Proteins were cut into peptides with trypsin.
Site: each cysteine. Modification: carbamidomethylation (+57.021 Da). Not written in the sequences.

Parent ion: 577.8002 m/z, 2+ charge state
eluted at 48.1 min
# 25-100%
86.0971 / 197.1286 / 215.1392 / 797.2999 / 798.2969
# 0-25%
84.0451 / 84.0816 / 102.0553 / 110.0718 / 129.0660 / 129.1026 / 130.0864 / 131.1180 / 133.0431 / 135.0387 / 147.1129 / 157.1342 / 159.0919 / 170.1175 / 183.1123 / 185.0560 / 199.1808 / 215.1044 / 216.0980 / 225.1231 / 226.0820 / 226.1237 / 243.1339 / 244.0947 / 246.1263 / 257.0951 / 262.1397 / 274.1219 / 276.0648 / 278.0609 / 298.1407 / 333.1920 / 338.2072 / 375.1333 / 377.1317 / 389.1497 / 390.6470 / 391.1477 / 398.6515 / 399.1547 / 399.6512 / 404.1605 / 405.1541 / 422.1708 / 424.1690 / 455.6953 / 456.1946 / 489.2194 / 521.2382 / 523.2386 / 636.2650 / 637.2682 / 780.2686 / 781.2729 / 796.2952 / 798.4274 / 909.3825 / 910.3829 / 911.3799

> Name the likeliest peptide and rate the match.
1. NELHNTIWK | 0.95

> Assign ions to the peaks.
mz,ion
84.0451,immonium E-H2O
84.0816,immonium K-NH3
86.0971,immonium L/I
102.0553,immonium E
110.0718,immonium H
129.1026,y1-H2O
130.0864,y1-NH3
147.1129,y1
159.0919,immonium W
216.0980,a2
226.0820,b2-H2O
244.0947,b2
333.1920,y2
798.4274,y6
Probable co-eluting peptide: EILCDVCDK, 2+, precursor 576.26. Ions: b2 243.1339, y2 262.1397, y3 422.1708, y4 521.2382, y5 636.2650, y6 796.2952, y7 909.3825